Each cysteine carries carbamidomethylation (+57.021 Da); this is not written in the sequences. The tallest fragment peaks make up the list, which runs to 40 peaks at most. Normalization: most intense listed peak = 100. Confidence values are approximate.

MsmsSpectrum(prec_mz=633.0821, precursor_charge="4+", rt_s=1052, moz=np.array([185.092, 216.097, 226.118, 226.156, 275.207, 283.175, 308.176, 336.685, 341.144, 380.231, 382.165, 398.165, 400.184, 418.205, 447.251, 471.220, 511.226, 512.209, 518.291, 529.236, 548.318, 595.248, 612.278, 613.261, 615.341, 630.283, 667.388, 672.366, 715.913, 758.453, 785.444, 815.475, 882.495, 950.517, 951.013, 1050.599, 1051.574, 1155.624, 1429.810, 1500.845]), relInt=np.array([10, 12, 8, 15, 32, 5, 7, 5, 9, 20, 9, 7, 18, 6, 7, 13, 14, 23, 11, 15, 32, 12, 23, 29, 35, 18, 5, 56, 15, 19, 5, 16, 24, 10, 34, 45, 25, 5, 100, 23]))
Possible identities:
- QSANQTPSSQAPGPKPAPIGPAGDKK	0.99
Mods: none
Elemental formula: C108H177N33O37
Calculated monoisotopic mass: 2528.2983 Da
Matched intensity: 80%
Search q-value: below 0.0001
Protein match: Uncharacterized protein (SMACR_08244, A0A8S8ZPA0)
Protein positions: 216-241
Precursor neutral mass: 2528.299 Da
Order not fixed by the main ion series: Q1-S2, A3-Q5, P7-Q10, P12-K15, P16-A17, G23-D24
Interpreted peaks: 275.207 -> y2, 447.251 -> y4, 518.291 -> y5, 615.341 -> y6, 308.176 -> y6^2, 672.366 -> y7, 336.685 -> y7^2, 785.444 -> y8, 882.495 -> y9, 1050.599 -> y11, 1429.810 -> y15, 1500.845 -> y16, 950.517 -> y20^2, 216.097 -> b2, 529.236 -> b5, 630.283 -> b6, 511.226 -> b5-H2O, 512.209 -> b5-NH3, 612.278 -> b6-H2O, 613.261 -> b6-NH3, 185.092 -> internal PS, 226.118 -> internal APG, 226.156 -> internal PK, 283.175 -> internal GPK, 341.144 -> internal PAGD, 380.231 -> internal PGPK, 400.184 -> internal PSSQ, 471.220 -> internal PSSQA, 548.318 -> internal PGPKPA

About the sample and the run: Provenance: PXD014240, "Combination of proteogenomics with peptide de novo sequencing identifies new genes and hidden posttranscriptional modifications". Species: Sordaria macrospora. Sample conditions: strain: R19027 (wild type); genotype: wild type; genome: PRJNA391581; material: mycelium; time: 7 days; medium: BMM liquid medium; method: trypsin digestion, pH 8. Protease: trypsin.